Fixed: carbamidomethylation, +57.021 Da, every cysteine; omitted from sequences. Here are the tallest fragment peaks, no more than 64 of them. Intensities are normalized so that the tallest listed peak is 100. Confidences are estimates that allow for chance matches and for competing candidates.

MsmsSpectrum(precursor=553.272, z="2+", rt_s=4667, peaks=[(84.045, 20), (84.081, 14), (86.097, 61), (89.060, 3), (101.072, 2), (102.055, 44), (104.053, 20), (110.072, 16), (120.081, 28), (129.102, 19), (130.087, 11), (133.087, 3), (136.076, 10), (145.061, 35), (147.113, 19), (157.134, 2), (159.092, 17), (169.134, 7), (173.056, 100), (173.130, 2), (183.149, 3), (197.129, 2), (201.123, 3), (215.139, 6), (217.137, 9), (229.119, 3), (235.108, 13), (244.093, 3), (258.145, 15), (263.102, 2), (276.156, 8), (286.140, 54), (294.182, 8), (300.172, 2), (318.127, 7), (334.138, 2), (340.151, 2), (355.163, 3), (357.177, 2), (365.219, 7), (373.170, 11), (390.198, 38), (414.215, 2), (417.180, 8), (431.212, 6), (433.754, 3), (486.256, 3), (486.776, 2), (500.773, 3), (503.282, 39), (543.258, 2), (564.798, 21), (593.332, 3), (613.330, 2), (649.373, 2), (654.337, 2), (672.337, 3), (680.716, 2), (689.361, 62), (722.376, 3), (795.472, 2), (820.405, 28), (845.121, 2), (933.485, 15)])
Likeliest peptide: [Carbamyl]-ELMWLNEK (high)
Mods: carbamylation on the N-terminus; Taxon: Homo sapiens; Neutral mass: 1104.529 Da; Order not shown by the fragments: none
Peak identities: b1 = 173.056; y5 = 689.361; L/I immonium = 86.097; b2 = 286.140; E immonium = 102.055; y4 = 503.282; y3 = 390.198; a1 = 145.061; y6 = 820.405; E-H2O immonium = 84.045; M immonium = 104.053; y1 = 147.113; y1-H2O = 129.102; W immonium = 159.092; a2 = 258.145; y7 = 933.485; K-NH3 immonium = 84.081; y3-NH3 = 373.170; y1-NH3 = 130.087; b3 = 417.180; y2 = 276.156; MW internal = 318.127; LMW internal = 431.212; NE internal = 244.093; y5-NH3 = 672.337; y4-NH3 = 486.256; WLNE internal = 543.258; WL internal = 300.172; WLN internal = 414.215; LNE internal = 357.177

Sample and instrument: Sampled organism(s): Homo sapiens. Experimental condition: strain: U2OS; treatment: hydroxyurea; time: 24 h; extract: His10-SUMO-2 conjugate purification (denaturing). Protein cleavage by trypsin. The fragments were produced by HCD.